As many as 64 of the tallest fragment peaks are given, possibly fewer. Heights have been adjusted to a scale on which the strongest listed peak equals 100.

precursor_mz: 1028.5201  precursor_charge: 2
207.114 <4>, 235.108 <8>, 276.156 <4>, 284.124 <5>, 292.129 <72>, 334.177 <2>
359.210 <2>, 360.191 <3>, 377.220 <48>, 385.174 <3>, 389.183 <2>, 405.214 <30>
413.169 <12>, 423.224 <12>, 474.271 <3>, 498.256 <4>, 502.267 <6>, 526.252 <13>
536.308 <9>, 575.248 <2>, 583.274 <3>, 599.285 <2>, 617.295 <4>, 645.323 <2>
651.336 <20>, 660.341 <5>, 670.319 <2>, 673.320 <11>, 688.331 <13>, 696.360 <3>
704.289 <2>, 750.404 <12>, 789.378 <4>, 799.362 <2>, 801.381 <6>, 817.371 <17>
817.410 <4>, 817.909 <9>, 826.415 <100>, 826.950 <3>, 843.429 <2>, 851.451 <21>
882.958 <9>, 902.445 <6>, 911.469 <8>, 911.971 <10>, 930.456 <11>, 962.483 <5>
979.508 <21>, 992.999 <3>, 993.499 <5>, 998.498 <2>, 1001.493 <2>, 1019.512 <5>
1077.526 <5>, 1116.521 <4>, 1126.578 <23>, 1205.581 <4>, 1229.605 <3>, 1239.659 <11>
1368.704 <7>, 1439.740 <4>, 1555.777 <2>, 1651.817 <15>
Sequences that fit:
1. AYGLPDAELFQTVDLFEK, secure, 99%
Modifications: none; Monoisotopic mass: 2055.0201 Da; Explained intensity: 91%; Bond coverage: 16 of 17; Precursor neutral mass: 2055.026 Da
Ion assignments: 207.114: a2, 235.108: b2, 276.156: y2, 284.124: PDA internal, 292.129: b3, 334.177: YGL internal, 377.220: a4, 405.214: b4, 413.169: PDAE internal, 423.224: y3, 474.271: a5, 502.267: b5, 526.252: PDAEL internal, 536.308: y4, 599.285: b6-H2O, 617.295: b6, 651.336: y5, 670.319: b7-H2O, 673.320: PDAELF internal, 688.331: b7, 750.404: y6, 789.378: a8, 799.362: b8-H2O, 817.371: b8, 817.410: y14-H2O^2, 817.909: y14-NH3^2, 826.415: y14^2, 851.451: y7, 882.958: y15^2, 911.469: y16^2, 911.971: y16^2 M+1, 930.456: b9, 962.483: y8-NH3, 979.508: y8, 992.999: y17^2, 993.499: y17^2 M+1, 1019.512: prec-H2O^2, 1077.526: b10, 1126.578: y9, 1205.581: b11, 1239.659: y10, 1368.704: y11, 1439.740: y12, 1651.817: y14

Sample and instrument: Sample origin: Adineta vaga. Sample conditions: material: whole animal soluble protein extract. Protein cleavage by trypsin. The spectra were recorded on timsTOF Pro.